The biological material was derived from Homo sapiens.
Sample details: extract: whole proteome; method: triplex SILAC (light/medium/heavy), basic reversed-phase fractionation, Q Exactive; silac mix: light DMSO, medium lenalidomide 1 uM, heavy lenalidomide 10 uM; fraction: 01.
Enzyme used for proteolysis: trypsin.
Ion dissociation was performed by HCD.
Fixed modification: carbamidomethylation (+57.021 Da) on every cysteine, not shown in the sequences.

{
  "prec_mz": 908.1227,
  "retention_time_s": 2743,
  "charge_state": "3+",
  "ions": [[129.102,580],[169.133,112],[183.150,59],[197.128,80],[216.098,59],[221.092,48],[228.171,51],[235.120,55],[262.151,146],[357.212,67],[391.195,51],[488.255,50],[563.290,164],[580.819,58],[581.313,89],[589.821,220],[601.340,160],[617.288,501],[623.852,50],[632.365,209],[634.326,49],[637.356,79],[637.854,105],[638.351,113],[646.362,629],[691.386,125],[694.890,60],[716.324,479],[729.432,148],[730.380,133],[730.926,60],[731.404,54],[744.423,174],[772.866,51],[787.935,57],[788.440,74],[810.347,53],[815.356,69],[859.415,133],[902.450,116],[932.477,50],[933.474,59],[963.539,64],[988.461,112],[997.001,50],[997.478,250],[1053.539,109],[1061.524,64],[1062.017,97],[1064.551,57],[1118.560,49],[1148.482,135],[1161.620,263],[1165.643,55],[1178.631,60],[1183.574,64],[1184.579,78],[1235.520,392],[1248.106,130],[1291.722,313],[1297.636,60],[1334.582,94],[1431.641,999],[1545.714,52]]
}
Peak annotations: y2 +SR = 262.151, y3 +E = 391.195, y5 +PE = 617.288, y6 +L = 730.380, y7 +E = 859.415, y8 +E = 988.461, y9 +C = 1148.482, y10 +S = 1235.520, y11 +V = 1334.582, y12 +P = 1431.641, y12++ = 716.324, y13++ +I = 772.866, y17++ = 997.478, y18++ +K = 1061.524, y20++ +ML = 1183.574, y21++ +E = 1248.106, y22++ +V = 1297.636, b2 +KV = 228.171, b3 +E = 357.212, b4 +M = 488.255, b5 +L = 601.340, b6 +K = 729.432, b8 +PH = 963.539, b10 +SQ = 1178.631, b10++ = 589.821, b11 +I = 1291.722, b11++ = 646.362, b12++ +P = 694.890, b13++ +V = 744.423, b14++ +S = 787.935, b16++ +CE = 932.477, b17++ +E = 997.001, b18++ +L = 1053.539, b10-NH3 = 1161.620, b10-H2O++ = 580.819, b10-NH3++ = 581.313, b11-H2O++ = 637.356, b11-NH3++ = 637.854, parent-NH3+++ = 902.450, int(PV-CO) = 169.133, int(PV) = 197.128, int(SQ) = 216.098, int(PH) = 235.120, int(PHSQI) = 563.290, b11-NH3++ 13C = 638.351, b14++ 13C = 788.440, y18++ 13C = 1062.017
Top hit: KVEMLKPHSQIPVSCEELPEESR
Est. probability: 0.99
Modifications: only the fixed ones; Calculated monoisotopic mass: 2721.3466 Da; Share of listed intensity explained: 82%; Protein match: Integrin alpha-L (ITGAL, P20701); Protein's organism: Homo sapiens; Order taken from the database: P7-H8, S9-Q10, P19-E20, S22-R23